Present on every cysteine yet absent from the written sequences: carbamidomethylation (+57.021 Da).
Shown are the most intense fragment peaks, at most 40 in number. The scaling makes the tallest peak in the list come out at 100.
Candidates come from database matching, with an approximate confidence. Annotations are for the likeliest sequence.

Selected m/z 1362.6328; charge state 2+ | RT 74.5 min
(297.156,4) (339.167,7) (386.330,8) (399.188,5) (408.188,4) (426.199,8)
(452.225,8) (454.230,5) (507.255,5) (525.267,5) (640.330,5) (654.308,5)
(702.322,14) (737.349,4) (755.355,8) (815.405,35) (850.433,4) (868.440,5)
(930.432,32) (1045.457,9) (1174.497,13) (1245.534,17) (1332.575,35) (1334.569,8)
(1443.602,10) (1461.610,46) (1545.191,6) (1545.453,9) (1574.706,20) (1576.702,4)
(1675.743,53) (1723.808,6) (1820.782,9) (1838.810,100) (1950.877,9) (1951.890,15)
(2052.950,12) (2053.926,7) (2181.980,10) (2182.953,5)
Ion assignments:
452.225 y3+ +YNR
702.322 y5+ +SY
815.405 y6+ +L
930.432 y7+ +D
1045.457 y8+ +D
1174.497 y9+ +E
1245.534 y10+ +A
1332.575 y11+ +S
1461.610 y12+ +E
1574.706 y13+ +I
1675.743 y14+ +T
1838.810 y15+ +Y
1951.890 y16+ +I
2052.950 y17+ +T
2181.980 y18+ +E
1443.602 y12-H2O+
1820.782 y15-H2O+
339.167 b4-H2O+
426.199 b5-H2O+
525.267 b6-H2O+
654.308 b7-H2O+
755.355 b8-H2O+
868.440 b9-H2O+
Proposed sequence: EVGASVETIYTIESAEDDLSYYNR (99%)
Chemical formula: C118H178N28O46
Theoretical neutral mass: 2723.2450 Da
Precursor error: +2.2 ppm
Bond coverage: 15 of 23
From protein: ABC transporter substrate-binding protein (FUT82_09415, A0A0B7GXI0)
Measured neutral mass: 2723.251 Da
Order taken from the database: E1-V6, S20-Y21, Y22-R24

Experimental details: Recorded for this sample: organism: Treponema phagedenis; material: cell pellet. Proteins were proteolysed with trypsin. MS/MS acquired on Q Exactive.